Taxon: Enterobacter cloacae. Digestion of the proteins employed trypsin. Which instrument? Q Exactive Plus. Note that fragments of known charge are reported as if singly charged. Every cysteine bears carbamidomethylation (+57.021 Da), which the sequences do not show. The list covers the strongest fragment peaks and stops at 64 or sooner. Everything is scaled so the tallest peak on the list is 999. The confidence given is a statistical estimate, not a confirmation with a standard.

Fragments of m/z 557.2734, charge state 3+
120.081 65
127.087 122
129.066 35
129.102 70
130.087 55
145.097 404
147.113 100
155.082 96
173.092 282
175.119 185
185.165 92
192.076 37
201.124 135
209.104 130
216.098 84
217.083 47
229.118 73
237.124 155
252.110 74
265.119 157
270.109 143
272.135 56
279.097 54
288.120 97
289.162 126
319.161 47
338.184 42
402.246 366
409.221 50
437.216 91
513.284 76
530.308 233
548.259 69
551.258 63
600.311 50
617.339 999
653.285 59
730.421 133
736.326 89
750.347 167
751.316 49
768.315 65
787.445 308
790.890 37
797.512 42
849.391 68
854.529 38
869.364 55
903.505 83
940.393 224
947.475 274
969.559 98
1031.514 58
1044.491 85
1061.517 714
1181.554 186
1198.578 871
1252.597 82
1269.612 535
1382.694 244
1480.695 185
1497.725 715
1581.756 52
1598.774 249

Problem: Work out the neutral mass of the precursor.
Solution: 1668.798 Da, which is the difference m/z − 1.00728 multiplied by 3.

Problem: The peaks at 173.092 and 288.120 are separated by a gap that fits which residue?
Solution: A gap of 115.028 fits aspartate (D), residue mass 115.027.

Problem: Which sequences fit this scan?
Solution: ATDIAHNCGLSQINR, firm, 99%

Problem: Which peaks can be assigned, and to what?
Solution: {"145.097": "a2", "155.082": "b2-H2O", "173.092": "b2", "175.119": "y1", "201.124": "int LS", "209.104": "int AH", "216.098": "int SQ", "217.083": "int TD", "229.118": "int DI", "252.110": "int HN", "270.109": "b3-H2O", "272.135": "y2-NH3", "288.120": "b3", "289.162": "y2", "402.246": "y3", "437.216": "int DIAH", "513.284": "y4-NH3", "530.308": "y4", "600.311": "y5-NH3", "617.339": "y5", "730.421": "y6", "787.445": "y7", "790.890": "y14-H2O++", "940.393": "b9", "947.475": "y8", "1044.491": "y9-NH3", "1061.517": "y9", "1181.554": "y10-NH3", "1198.578": "y10", "1252.597": "y11-NH3", "1269.612": "y11", "1382.694": "y12", "1480.695": "y13-NH3", "1497.725": "y13", "1581.756": "y14-NH3", "1598.774": "y14"}